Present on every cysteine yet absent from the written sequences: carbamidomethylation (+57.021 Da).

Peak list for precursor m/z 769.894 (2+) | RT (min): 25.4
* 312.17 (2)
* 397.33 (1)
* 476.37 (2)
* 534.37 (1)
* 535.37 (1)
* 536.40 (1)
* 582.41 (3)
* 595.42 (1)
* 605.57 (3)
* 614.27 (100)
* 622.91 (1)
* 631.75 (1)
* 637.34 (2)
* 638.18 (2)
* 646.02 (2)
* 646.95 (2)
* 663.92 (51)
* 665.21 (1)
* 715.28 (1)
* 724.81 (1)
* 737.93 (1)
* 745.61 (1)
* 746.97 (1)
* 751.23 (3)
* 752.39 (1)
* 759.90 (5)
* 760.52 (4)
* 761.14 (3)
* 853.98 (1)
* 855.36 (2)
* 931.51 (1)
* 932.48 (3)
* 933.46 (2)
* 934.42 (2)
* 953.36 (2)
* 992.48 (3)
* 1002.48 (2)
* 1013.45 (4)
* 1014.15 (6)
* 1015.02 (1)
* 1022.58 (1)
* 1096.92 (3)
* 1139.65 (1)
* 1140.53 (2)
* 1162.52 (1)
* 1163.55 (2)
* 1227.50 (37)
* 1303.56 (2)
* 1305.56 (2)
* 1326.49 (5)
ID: VIVPQM(ox)SYEEISK
Estimated confidence: 99%
Mods: oxidation on M6; Molecular formula: C68H111N15O23S; Monoisotopic mass: 1537.7698 Da; Matched intensity: 70%; Bond coverage: 3 of 12; Residues whose order the peaks leave open: V1-I2, P4-Q5, M6-K13
Identified fragments: 614.27: y10^2; 663.92: y11^2; 751.23: y6-NH3; 752.39: y6-NH3 13C; 1002.48: y8; 1227.50: y10; 1326.49: y11

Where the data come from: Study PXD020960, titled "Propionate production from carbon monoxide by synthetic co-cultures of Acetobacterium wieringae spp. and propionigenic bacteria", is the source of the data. The study covers Acetobacterium wieringae and Anaerotignum neopropionicum DSM 3847. Sample conditions: strain: Acetobacterium wieringae strain JM + Anaerotignum neopropionicum DSM 3847; material: cell pellet; treatment: carbon monoxide with 20 mM acetate; medium: basal medium with 1 mM formate, 0.1 g/L yeast extract, 20 mM acetate, CO/N2/CO2 (50:30:20) headspace; time: day 15; extract: SDS lysate, in-gel trypsin digest; fraction: gel slice 2. Protease: trypsin. Which instrument and fragmentation? LTQ Orbitrap and CID. The fragment scans are low resolution (about ±0.5 m/z).